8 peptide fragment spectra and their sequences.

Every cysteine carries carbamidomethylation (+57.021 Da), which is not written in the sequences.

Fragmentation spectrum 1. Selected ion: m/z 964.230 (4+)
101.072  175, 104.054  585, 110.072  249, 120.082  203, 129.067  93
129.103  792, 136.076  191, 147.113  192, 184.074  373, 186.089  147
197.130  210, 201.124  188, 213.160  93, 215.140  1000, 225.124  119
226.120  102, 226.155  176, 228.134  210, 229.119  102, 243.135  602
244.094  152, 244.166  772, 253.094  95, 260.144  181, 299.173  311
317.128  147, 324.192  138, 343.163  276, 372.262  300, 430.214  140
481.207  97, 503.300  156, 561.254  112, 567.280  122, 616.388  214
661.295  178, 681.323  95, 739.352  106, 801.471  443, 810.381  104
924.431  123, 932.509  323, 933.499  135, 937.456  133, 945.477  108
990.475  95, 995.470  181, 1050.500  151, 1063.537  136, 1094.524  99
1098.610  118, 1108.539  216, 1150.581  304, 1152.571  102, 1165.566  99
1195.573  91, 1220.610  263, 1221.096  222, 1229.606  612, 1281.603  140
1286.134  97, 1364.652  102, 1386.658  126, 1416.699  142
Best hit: EIVQDVSLHDLDVANARPQGGQDIMSMMGQLMKPK as its M+2 isotope
ID confidence: strong
Could also be: none found
Mods: none
Explained intensity: 75%
Source protein: RuvB-like helicase 1 (hel-1, Q8WZS3)
Fragment annotation: {"215.140": "a2", "129.103": "y1-H2O", "244.166": "y2", "1229.606": "b23++", "243.135": "b2", "104.054": "Imm-M", "801.471": "y7", "932.509": "y8", "299.173": "internal-GQL", "1150.581": "y10", "372.262": "y3", "343.163": "internal-VQD", "1220.610": "b23-H2O++", "110.072": "Imm-H", "1221.096": "b23-NH3++", "616.388": "y5", "228.134": "internal-VQ", "147.113": "y1", "201.124": "internal-SL", "260.144": "internal-MK", "226.155": "y2-H2O", "101.072": "Imm-Q", "503.300": "y4", "244.094": "internal-QD", "317.128": "internal-MGQ", "186.089": "internal-AN", "430.214": "internal-MGQL", "1281.603": "y11", "324.192": "b3-H2O", "1063.537": "y9", "1386.658": "b26-NH3++", "567.280": "b5-H2O", "225.124": "b2-H2O", "226.120": "internal-PQ", "229.119": "internal-DL", "1364.652": "b12", "481.207": "internal-HDLD", "1286.134": "b24++", "253.094": "internal-HD", "213.160": "internal-IV"}

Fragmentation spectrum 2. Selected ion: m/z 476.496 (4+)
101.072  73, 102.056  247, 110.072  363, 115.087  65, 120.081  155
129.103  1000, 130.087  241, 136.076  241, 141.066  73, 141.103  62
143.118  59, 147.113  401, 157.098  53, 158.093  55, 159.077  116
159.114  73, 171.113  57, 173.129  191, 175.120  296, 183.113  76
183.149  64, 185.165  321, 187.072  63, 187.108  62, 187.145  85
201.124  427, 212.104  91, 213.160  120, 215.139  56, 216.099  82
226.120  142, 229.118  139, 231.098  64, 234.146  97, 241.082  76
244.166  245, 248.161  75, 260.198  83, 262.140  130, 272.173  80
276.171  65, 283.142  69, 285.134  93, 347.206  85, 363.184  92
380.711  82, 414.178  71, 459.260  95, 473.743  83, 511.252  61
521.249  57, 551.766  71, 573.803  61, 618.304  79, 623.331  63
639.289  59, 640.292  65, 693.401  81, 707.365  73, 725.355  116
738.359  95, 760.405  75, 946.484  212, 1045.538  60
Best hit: VEEGDKVTVGQ[Deamidated]CRPLSK
ID confidence: very strong
Could also be: none found
Mods: deamidation on Q11
Explained intensity: 39%
Source protein: 40S ribosomal protein S11 (NCU03102, Q7SFZ2)
Fragment annotation: {"129.103": "y1-H2O", "201.124": "a2", "147.113": "y1", "102.056": "Imm-E", "130.087": "y1-NH3", "946.484": "y8", "229.118": "b2", "234.146": "y2", "473.743": "y8++", "380.711": "y6++", "760.405": "y6", "640.292": "b6-H2O", "623.331": "y11++", "573.803": "y10++", "1045.538": "y9"}

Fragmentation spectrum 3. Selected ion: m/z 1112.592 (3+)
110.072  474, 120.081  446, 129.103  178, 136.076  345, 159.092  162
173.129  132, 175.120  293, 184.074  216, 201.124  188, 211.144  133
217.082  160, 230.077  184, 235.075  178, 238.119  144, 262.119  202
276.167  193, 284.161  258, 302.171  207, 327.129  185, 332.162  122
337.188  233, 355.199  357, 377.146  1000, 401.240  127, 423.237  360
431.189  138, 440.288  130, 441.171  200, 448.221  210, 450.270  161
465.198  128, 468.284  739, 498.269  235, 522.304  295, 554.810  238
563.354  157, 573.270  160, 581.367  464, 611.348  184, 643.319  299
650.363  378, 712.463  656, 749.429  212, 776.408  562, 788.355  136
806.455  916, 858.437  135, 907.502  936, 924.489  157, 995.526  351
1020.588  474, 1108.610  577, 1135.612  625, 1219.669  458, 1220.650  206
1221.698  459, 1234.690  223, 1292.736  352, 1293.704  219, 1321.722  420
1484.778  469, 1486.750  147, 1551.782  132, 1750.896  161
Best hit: SEVNGRPLAALLANDGATVYSVDITGVQVFTR as its M+2 isotope
ID confidence: very strong
Could also be: none found
Mods: none
Explained intensity: 54%
Source protein: Methylenetetrahydrofolate dehydrogenase [NAD(+)] (NCU00963, V5IRP0)
Fragment annotation: {"907.502": "y8", "806.455": "y7", "1135.612": "y10", "1108.610": "b11", "1020.588": "y9", "1484.778": "y13", "1221.698": "b12", "120.081": "Imm-F", "1321.722": "y12", "650.363": "y5", "423.237": "y3", "1292.736": "b13", "995.526": "b10", "136.076": "Imm-Y", "643.319": "b6", "522.304": "y4", "175.120": "y1", "554.810": "b11++", "498.269": "b10++", "1234.690": "y11", "749.429": "y6", "276.167": "y2", "201.124": "internal-TV", "611.348": "b12++", "230.077": "internal-ND", "1750.896": "b18", "217.082": "b2", "924.489": "b9", "211.144": "internal-PL", "173.129": "internal-TV-CO", "465.198": "internal-YSVD"}

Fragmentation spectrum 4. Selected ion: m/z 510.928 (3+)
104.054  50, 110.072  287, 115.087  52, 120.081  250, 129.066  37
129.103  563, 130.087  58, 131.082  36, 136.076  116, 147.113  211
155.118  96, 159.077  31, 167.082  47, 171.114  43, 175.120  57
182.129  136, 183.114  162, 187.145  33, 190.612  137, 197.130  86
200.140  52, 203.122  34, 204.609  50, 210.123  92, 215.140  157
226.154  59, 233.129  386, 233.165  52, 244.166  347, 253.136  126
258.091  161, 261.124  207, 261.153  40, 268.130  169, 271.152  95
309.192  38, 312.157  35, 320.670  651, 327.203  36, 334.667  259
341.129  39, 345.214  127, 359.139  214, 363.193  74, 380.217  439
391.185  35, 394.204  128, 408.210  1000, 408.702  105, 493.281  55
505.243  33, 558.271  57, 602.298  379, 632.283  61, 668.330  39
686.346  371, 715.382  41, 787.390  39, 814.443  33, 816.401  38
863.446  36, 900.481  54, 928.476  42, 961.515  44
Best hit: RGGHPYFIPCTPK as its M+1 isotope
ID confidence: very strong
Could also be: none found
Mods: only the fixed ones
Explained intensity: 54%
Source protein: C-1-tetrahydrofolate synthase, cytoplasmic (NCU03877, V5IKQ3)
Fragment annotation: {"408.210": "b4", "129.103": "y1-H2O", "380.217": "a4", "602.298": "y5", "244.166": "y2", "110.072": "Imm-H", "334.667": "b6++", "120.081": "Imm-F", "359.139": "internal-PCT", "147.113": "y1", "345.214": "y3", "253.136": "b5++", "136.076": "Imm-Y", "271.152": "b3", "226.154": "y2-H2O", "130.087": "y1-NH3", "900.481": "a8", "204.609": "b4++", "928.476": "b8", "715.382": "y6", "341.129": "internal-PCT-H2O", "668.330": "b6", "327.203": "y3-H2O", "391.185": "b4-NH3", "505.243": "y4"}

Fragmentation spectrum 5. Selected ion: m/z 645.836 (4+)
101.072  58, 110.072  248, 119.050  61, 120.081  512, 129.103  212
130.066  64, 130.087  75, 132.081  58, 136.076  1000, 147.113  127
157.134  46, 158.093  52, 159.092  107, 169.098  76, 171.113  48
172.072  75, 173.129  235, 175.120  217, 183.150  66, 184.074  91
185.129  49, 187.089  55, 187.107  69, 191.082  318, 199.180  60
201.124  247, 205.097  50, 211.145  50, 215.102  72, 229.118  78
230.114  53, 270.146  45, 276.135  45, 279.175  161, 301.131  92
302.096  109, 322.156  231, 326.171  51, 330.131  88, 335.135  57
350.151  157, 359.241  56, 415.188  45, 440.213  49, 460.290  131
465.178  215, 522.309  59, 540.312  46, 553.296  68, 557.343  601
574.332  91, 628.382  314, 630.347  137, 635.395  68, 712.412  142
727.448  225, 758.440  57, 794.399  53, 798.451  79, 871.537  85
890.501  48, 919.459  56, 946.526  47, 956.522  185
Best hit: YWDIIEEHKVTQFYVAPTALR as its M+1 isotope
ID confidence: strong
Could also be: YWDIIEEHKVTQ[Deamidated]FYVAPTALR [very weak]
Mods: none
Explained intensity: 62%
Source protein: Acetyl-coenzyme A synthetase (acu-5, P16929)
Fragment annotation (top candidate): {"136.076": "Imm-Y", "557.343": "y5", "120.081": "Imm-F", "628.382": "y6", "110.072": "Imm-H", "201.124": "internal-VT", "173.129": "internal-VT-CO", "322.156": "a2", "727.448": "y7", "175.120": "y1", "465.178": "b3", "279.175": "y5++", "350.151": "b2", "460.290": "y4", "159.092": "Imm-W", "229.118": "internal-DI", "169.098": "internal-AP", "101.072": "Imm-Q", "359.241": "y3", "230.114": "internal-TQ", "158.093": "y1-NH3", "185.129": "internal-AL", "171.113": "internal-VA", "157.134": "internal-AL-CO", "540.312": "y5-NH3", "270.146": "internal-APT", "276.135": "internal-QF"}

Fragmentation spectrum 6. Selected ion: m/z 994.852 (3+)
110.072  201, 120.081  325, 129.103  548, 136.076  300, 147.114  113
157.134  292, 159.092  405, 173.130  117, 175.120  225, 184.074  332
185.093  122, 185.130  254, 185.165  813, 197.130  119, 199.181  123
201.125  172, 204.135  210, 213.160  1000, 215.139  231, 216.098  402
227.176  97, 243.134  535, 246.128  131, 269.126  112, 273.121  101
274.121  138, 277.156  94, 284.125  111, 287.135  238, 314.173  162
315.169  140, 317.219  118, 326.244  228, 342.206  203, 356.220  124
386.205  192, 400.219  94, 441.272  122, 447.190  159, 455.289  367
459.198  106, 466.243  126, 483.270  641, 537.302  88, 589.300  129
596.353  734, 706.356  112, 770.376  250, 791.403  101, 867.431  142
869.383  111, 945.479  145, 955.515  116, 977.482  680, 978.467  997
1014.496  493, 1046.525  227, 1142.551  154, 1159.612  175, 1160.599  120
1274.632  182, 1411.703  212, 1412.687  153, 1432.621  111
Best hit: VIIEVNTAIPSFDGLHDITFSDLPPNR as its M+2 isotope
ID confidence: strong
Could also be: VIIEVN[Deamidated]TAIPSFDGLHDITFSDLPPNR as its M+1 isotope [very weak]
Mods: none
Explained intensity: 46%
Source protein: Acetyl-CoA hydrolase (acu-8, P15937)
Fragment annotation (top candidate): {"213.160": "b2", "185.165": "a2", "596.353": "y5", "483.270": "y4", "1014.496": "y18++", "455.289": "b4", "120.081": "Imm-F", "287.135": "internal-NTA", "326.244": "b3", "1046.525": "y9", "175.120": "y1", "1411.703": "y12", "110.072": "Imm-H", "386.205": "internal-VNTA", "1274.632": "y11", "1159.612": "y10", "447.190": "internal-PSFD", "945.479": "y8", "315.169": "internal-VNT", "466.243": "y4-NH3", "356.220": "internal-IIE", "269.126": "internal-NTA-H2O", "706.356": "y12++", "791.403": "y14++", "400.219": "internal-NTAI"}

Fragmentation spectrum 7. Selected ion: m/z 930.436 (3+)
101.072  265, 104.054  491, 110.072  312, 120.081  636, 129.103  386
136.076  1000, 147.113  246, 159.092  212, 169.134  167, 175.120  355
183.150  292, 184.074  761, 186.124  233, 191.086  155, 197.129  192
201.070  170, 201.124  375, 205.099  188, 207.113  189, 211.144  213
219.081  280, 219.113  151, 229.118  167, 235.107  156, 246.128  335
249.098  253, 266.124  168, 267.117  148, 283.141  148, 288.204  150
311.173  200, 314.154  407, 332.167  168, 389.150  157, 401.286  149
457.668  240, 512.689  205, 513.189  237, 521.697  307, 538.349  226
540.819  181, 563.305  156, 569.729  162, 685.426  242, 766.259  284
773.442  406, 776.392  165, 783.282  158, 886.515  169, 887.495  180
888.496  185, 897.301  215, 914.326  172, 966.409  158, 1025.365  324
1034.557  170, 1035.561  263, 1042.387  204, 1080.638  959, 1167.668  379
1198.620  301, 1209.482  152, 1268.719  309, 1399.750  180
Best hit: QHQDCNMQIAYMTSPANLFHILR as its M+1 isotope
ID confidence: very strong
Could also be: none found
Mods: only the fixed ones
Explained intensity: 55%
Source protein: 2-oxoglutarate dehydrogenase, mitochondrial (tca-7, Q7SC30)
Fragment annotation: {"136.076": "Imm-Y", "1080.638": "y9", "120.081": "Imm-F", "104.054": "Imm-M", "1167.668": "y10", "175.120": "y1", "1025.365": "b8-NH3", "110.072": "Imm-H", "1268.719": "y11", "521.697": "b8++", "766.259": "b6-NH3", "101.072": "a1", "249.098": "b2-NH3", "685.426": "y5", "457.668": "b7++", "513.189": "b8-NH3++", "538.349": "y4", "897.301": "b7-NH3", "512.689": "b8-H2O++", "1042.387": "b8", "207.113": "internal-AY-CO", "540.819": "y9++", "1399.750": "y12", "914.326": "b7", "266.124": "b2", "569.729": "b9-NH3++", "783.282": "b6", "235.107": "internal-AY", "1209.482": "b10-NH3", "288.204": "y2", "401.286": "y3", "283.141": "internal-PAN"}

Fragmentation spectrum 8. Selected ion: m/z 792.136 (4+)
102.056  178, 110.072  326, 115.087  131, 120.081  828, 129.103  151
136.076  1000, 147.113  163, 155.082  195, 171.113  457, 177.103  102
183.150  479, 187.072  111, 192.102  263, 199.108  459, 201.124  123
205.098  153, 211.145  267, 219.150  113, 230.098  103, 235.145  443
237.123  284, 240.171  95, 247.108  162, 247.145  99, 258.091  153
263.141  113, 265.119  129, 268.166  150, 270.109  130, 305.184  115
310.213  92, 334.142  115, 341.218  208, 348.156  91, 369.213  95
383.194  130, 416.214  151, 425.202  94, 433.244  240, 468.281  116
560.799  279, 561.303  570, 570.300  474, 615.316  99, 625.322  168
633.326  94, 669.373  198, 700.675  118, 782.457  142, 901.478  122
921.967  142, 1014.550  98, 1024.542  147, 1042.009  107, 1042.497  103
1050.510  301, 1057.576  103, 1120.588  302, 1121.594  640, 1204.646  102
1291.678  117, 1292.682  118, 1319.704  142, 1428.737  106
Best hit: YTTGPIVFGEPCTNAQHSFFQLVHQGTK as its M+1 isotope
ID confidence: very strong
Could also be: none found
Mods: only the fixed ones
Explained intensity: 62%
Source protein: Glucose-6-phosphate isomerase (pgi-1, Q7S986)
Fragment annotation: {"136.076": "Imm-Y", "120.081": "Imm-F", "183.150": "internal-PI-CO", "570.300": "y5", "110.072": "Imm-H", "1050.510": "y18++", "237.123": "a2", "211.145": "internal-PI", "433.244": "y4", "341.218": "internal-QLV", "669.373": "y6", "155.082": "internal-GP", "102.056": "Imm-E", "147.113": "y1", "247.108": "b2-H2O", "258.091": "internal-PC", "205.098": "internal-FG", "416.214": "y4-NH3", "129.103": "y1-H2O", "268.166": "internal-GPI", "921.967": "y16++", "782.457": "y7", "265.119": "b2", "700.675": "y18+++", "1292.682": "y11 13C", "1291.678": "y11", "334.142": "internal-FGE", "305.184": "y3", "219.150": "internal-VF-CO", "187.072": "internal-GE", "1042.009": "y18-NH3++", "1428.737": "y12", "230.098": "internal-PC-CO", "1057.576": "y9", "1204.646": "y10", "177.103": "internal-FG-CO", "247.145": "internal-VF", "615.316": "b6-H2O", "369.213": "internal-TGPI", "633.326": "b6", "310.213": "internal-PIV", "348.156": "b3-H2O"}

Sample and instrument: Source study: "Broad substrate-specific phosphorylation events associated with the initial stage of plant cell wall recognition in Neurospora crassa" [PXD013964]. Taxonomy: Neurospora crassa. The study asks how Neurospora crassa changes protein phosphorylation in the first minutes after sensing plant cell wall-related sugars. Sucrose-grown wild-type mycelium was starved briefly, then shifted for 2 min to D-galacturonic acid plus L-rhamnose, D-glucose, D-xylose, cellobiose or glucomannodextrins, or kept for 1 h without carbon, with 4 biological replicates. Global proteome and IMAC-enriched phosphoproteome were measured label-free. The sample: strain: FGSC 2489; genotype: wild type; medium: Vogel's salts, pre-grown on 2% sucrose; treatment: D-xylose; dose: 2 mM; time: 2 minute. Digested with trypsin. The instrument was Q Exactive.